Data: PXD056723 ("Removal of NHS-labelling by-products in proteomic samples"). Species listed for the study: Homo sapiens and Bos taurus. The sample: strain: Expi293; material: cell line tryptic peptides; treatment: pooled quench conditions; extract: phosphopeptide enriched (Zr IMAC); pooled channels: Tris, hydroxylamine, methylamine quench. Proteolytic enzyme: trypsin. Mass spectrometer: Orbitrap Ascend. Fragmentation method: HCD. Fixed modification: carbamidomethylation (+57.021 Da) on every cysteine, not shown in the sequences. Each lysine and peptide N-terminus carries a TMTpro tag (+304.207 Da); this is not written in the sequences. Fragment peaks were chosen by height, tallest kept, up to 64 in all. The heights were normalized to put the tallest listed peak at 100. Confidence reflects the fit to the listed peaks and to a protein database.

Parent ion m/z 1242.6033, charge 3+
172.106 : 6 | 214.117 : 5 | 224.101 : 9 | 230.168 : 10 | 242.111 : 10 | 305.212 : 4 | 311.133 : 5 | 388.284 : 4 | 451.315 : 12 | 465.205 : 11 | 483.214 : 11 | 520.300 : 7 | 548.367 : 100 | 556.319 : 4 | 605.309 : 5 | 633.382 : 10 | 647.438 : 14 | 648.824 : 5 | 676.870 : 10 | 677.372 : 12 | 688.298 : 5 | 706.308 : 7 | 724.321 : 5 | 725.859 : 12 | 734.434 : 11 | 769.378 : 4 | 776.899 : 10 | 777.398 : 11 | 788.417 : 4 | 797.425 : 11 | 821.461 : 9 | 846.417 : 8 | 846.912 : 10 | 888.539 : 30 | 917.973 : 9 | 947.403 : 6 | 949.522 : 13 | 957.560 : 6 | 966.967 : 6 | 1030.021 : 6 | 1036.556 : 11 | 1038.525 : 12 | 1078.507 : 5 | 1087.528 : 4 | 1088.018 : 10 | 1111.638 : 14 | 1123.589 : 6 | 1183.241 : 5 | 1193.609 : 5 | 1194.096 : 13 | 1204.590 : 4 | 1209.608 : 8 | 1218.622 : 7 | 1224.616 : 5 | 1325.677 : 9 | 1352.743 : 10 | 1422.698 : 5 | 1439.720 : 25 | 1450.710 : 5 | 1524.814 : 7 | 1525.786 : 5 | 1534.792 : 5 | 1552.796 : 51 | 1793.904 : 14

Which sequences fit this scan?
TNLTSQSSTTNLPGSPGSPGSPGSPGS(ph)PGSVPK
ID confidence: 99%
Could also be: none in contention

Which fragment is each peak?
ion	m/z
PGS-H2O internal	224.101
PGS internal	242.111
cleaved tag	305.212
y1	451.315
PGSPGS internal	483.214
b2	520.300
y2	548.367
y9-H3PO4(2+)	556.319
y9(2+)	605.309
b3	633.382
y3	647.438
y10(2+)	648.824
y12-H3PO4(2+)	676.870
y12-H3PO4(2+) 13C	677.372
y12(2+)	725.859
b4	734.434
y13(2+)	769.378
y15-H3PO4(2+)	797.425
b5	821.461
y15(2+)	846.417
y15(2+) 13C	846.912
y6	888.539
y18-H3PO4(2+)	917.973
b6	949.522
y7-H3PO4	957.560
y18(2+)	966.967
b7	1036.556
y21-H2O(2+)	1078.507
y21(2+)	1087.528
y9-H3PO4	1111.638
b8	1123.589
y9	1209.608
b9	1224.616
b10	1325.677
y12-H3PO4	1352.743
b11-NH3	1422.698
b11	1439.720
y12	1450.710
a12	1524.814
b12-H2O	1534.792
b12	1552.796
b15	1793.904

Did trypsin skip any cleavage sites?
No site was missed.

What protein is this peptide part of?
Serine/threonine-protein phosphatase 4 regulatory subunit 3A (PPP4R3A, Q6IN85, Homo sapiens), residues 754 to 786.

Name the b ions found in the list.
b2, b3, b4, b5, b6, b7, b8, b9, b10, b11, b12 and b15.

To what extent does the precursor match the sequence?
A theoretical m/z of 1242.6220 puts the error at -15.1 ppm.